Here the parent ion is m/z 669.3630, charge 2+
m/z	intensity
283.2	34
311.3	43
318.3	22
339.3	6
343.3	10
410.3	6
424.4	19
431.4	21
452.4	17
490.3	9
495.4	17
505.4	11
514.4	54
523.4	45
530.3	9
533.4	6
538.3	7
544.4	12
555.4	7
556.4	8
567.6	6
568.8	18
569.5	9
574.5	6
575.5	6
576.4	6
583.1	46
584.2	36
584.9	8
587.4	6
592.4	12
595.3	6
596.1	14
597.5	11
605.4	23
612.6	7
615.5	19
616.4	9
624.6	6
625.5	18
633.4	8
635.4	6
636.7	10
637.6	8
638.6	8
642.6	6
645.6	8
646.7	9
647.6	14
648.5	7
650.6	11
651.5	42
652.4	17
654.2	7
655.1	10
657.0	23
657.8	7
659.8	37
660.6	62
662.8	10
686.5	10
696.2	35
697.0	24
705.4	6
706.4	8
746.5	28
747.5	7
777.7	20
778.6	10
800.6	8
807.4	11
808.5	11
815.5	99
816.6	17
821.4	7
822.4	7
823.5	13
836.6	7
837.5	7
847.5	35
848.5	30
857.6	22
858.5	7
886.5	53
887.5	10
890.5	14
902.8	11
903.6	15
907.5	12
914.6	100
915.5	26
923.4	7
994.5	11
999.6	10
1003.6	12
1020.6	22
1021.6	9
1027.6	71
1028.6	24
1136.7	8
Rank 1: FYIGGNAALIGNK 99%
Monoisotopic mass: 1336.7139 Da | Precursor error: -1.9 ppm | Backbone bonds with an ion: 10 of 12 | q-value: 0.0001 | Neutral mass: 1336.711 Da | Order not shown by the fragments: G11-K13
Annotated peaks:
- 283.2: a2
- 311.3: b2
- 318.3: y3
- 424.4: b3
- 431.4: y4
- 514.4: y11^2+
- 538.3: b5
- 544.4: y5
- 596.1: y12^2+
- 615.5: y6
- 616.4: y6 M+1
- 635.4: b6-NH3
- 660.6: prec-H2O^2+
- 686.5: y7
- 705.4: b7-H2O
- 706.4: b7-NH3
- 800.6: y8
- 857.6: y9
- 858.5: y9 M+1
- 890.5: b9-NH3
- 907.5: b9
- 914.6: y10
- 915.5: y10 M+1
- 1003.6: b10-NH3
- 1020.6: b10
- 1021.6: b10 M+1
- 1027.6: y11
- 1028.6: y11 M+1

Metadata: The sample derives from Magallana gigas. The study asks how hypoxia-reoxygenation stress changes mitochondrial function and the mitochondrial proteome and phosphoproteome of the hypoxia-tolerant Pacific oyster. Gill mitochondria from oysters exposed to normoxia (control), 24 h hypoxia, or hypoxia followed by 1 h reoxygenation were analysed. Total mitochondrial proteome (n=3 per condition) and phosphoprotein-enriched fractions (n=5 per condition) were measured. The sample: material: gill mitochondria; extract: phosphoprotein-enriched mitochondrial proteins. Cleaved with trypsin. Low-resolution MS/MS; allow 0.5 m/z on fragment masses.